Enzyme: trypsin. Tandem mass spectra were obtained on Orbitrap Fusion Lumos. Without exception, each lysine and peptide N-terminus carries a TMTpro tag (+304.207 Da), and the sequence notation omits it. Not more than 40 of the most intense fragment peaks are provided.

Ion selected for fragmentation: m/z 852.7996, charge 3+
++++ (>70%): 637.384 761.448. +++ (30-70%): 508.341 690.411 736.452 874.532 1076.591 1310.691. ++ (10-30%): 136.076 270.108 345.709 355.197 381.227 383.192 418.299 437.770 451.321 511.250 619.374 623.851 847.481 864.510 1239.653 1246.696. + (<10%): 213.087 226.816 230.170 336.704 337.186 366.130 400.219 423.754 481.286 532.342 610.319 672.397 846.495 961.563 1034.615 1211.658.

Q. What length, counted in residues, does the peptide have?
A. 19 amino acid residues.

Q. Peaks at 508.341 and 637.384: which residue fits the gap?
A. With a residue mass of 129.043, glutamate (E) matches the gap of 129.043.

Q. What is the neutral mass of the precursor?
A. It is 2555.377 Da, since (m/z − 1.00728) × 3 gives that value.

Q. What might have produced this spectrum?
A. LNSAAISDYAPN[Deamidated]GLQVEGK 95%

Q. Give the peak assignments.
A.
b5: 761.448
y3: 637.384
y2: 508.341
b8: 1076.591
y4: 736.452
b6: 874.532
b10: 1310.691
b4: 690.411
y9: 1246.696
internal-PN[Deamidated]GLQ: 511.250
internal-PN[Deamidated]G: 270.108
b9: 1239.653
b3: 619.374
y5: 864.510
immonium Y: 136.076
y9++: 623.851
y1: 451.321
internal-PN[Deamidated]GL: 383.192
b1: 418.299
y5-NH3: 847.481
internal-PN[Deamidated]: 213.087
y7: 1034.615
internal-PN[Deamidated]GLQV: 610.319
b2: 532.342
b7: 961.563
y5-H2O++: 423.754
a9: 1211.658
y5-H2O: 846.495
internal-SDY: 366.130
b4-H2O: 672.397

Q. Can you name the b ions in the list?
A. b1, b2, b3, b4, b5, b6, b7, b8, b9 and b10.

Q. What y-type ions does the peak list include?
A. y1, y2, y3, y4, y5, y7 and y9.

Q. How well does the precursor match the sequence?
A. Calculated m/z 852.7982 implies an error of +1.6 ppm.

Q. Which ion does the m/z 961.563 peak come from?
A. The peak at m/z 961.563 is b7: the first 7 residues (LNSAAIS), charge 1+.